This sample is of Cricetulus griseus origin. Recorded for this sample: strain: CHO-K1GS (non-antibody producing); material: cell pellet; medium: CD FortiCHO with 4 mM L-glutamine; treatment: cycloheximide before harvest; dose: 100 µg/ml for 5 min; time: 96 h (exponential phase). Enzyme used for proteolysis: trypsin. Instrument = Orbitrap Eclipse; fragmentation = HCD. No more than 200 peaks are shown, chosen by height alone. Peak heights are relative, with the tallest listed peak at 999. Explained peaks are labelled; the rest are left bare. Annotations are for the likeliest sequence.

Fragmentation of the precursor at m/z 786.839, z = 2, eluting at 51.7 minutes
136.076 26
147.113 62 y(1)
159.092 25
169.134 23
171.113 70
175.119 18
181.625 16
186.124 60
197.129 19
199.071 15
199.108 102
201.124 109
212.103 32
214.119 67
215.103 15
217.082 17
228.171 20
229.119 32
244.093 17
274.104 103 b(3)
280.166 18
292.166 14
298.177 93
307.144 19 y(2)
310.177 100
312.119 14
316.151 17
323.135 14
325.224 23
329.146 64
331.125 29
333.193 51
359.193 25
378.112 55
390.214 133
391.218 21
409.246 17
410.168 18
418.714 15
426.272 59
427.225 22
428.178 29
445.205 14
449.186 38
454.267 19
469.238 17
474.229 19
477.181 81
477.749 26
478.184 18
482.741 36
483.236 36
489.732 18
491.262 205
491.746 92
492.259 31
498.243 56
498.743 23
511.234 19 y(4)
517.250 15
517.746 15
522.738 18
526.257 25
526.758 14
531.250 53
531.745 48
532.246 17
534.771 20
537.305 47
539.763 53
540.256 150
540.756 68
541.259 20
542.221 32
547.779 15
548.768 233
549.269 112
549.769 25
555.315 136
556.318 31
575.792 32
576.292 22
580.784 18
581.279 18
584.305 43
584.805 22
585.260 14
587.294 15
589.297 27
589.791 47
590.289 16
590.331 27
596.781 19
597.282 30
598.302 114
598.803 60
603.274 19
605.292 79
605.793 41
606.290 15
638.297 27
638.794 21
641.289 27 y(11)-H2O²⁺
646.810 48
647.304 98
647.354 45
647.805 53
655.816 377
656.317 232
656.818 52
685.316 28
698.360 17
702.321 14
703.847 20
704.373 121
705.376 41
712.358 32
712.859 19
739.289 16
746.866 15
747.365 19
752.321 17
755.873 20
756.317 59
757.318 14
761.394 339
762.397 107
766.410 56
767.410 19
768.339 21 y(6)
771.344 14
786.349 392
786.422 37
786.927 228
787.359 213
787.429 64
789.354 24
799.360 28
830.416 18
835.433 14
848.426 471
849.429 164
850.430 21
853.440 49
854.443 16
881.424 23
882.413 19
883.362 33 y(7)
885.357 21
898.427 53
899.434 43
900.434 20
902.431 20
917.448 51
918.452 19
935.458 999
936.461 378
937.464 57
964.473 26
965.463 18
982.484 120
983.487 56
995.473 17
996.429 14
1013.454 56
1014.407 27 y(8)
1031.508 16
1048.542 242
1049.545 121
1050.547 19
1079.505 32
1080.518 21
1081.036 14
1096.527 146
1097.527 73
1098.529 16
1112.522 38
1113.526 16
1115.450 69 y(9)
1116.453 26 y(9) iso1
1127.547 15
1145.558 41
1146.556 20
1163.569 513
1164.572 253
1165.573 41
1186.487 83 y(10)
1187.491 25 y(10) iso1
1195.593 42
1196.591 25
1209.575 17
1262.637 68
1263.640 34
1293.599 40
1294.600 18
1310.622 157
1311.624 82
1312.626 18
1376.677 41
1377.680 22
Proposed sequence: TGDIATMDEQGFC(+57.02)K
Probability: 90%
PTMs: carbamidomethylation on C13 | Elemental formula: C64H101N17O25S2 | Matched intensity: 4% | Bond coverage: 9 of 13 | Neutral mass: 1571.663 Da
Another precursor seems to contribute: TPVKEPNSENVDISSGGGVTGWK [z=3] - 199.108 -> b(2); 298.177 -> b(3); 333.193 -> y(2); 390.214 -> y(3); 426.272 -> b(4); 491.262 -> y(4); 555.315 -> b(5); 590.331 -> y(5); 647.354 -> y(6); 704.373 -> y(7); 761.394 -> y(8); 766.410 -> b(7); 848.426 -> y(9); 853.440 -> b(8); 935.458 -> y(10); 982.484 -> b(9); 1048.542 -> y(11); 1096.527 -> b(10); 1163.569 -> y(12); 1195.593 -> b(11); 1262.637 -> y(13); 1310.622 -> b(12); 1376.677 -> y(14)